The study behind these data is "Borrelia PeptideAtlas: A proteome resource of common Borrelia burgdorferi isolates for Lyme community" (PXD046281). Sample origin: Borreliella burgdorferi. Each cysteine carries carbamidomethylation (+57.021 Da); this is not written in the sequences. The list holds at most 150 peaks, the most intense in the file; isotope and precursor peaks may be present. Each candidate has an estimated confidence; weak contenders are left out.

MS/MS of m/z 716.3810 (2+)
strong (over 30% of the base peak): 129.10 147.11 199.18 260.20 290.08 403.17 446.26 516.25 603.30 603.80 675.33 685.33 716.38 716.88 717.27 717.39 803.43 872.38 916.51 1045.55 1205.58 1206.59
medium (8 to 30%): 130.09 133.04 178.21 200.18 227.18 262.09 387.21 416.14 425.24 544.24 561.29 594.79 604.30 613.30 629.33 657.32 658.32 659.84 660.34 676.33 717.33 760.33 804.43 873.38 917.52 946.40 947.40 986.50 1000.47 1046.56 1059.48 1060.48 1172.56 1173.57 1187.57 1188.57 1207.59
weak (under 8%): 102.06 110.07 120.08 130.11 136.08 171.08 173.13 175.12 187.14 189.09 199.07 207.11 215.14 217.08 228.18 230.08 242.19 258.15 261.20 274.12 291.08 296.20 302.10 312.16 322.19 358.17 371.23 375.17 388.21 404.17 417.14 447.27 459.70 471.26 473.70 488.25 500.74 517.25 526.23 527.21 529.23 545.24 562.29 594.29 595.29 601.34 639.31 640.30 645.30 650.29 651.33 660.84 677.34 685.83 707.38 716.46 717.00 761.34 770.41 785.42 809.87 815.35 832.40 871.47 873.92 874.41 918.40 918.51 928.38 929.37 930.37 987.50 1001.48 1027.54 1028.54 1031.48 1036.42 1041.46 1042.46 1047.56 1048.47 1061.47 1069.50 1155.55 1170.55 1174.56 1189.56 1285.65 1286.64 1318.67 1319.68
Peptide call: LICEIKNDGQ(deam)IK [99%]
Modifications: deamidation on Q10; Formula: C61H106N16O21S; Mass error: +2.5 ppm; Matched intensity: 74%; Bonds covered: 10 of 11; Residues the ladder does not order: G9-Q10
Annotation: imm(E) (102.06), y1-H2O (129.10), y1-NH3 (130.09), y1-H2O+i (130.11), imm(C(cam)) (133.04), y1 (147.11), a2 (199.18), a2+i (200.18), b2 (227.18), b2+i (228.18), internal ND (230.08), y2-H2O (242.19), y2 (260.20), y2+i (261.20), internal CE-CO (262.09), internal IC (274.12), internal CE (290.08), internal CE+i (291.08), internal DGQ(deam) (302.10), internal KND (358.17), y3-H2O (371.23), b3 (387.21), b3+i (388.21), internal ICE (403.17), internal ICE+i (404.17), internal NDGQ(deam) (416.14), internal NDGQ(deam)+i (417.14), y4 (446.26), y4+i (447.27), internal IKND (471.26), a4 (488.25), b4 (516.25), b4+i (517.25), y5 (561.29), y5+i (562.29), y10-H2O(2+) (594.29), y10-NH3(2+) (594.79), y10-NH3(2+)+i (595.29), a5 (601.34), y10(2+) (603.30), y10(2+)+i (603.80), y10(2+)+2i (604.30), b5 (629.33), y11-NH3(2+) (651.33), y6-H2O (657.32), y6-H2O+i (658.32), y11(2+) (659.84), y11(2+)+i (660.34), y11(2+)+2i (660.84), y6 (675.33), y6+i (676.33), y6+2i (677.34), p-H2O(2+) (707.38), p(2+) (716.38), p(2+)+i (716.88), y7-H2O (785.42), y7 (803.43), y7+i (804.43), b7 (871.47), y8 (916.51), y8+i (917.52), y8+2i (918.51), b8 (986.50), b8+i (987.50), y9-H2O (1027.54), y9-H2O+i (1028.54), y9 (1045.55), y9+i (1046.56), y9+2i (1047.56), b10-NH3 (1155.55), b10 (1172.56), b10+i (1173.57), b10+2i (1174.56), y10-H2O (1187.57), y10-NH3 (1188.57), y10-NH3+i (1189.56), y10 (1205.58), y10+i (1206.59), y10+2i (1207.59), b11 (1285.65), b11+i (1286.64), y11 (1318.67), y11+i (1319.68)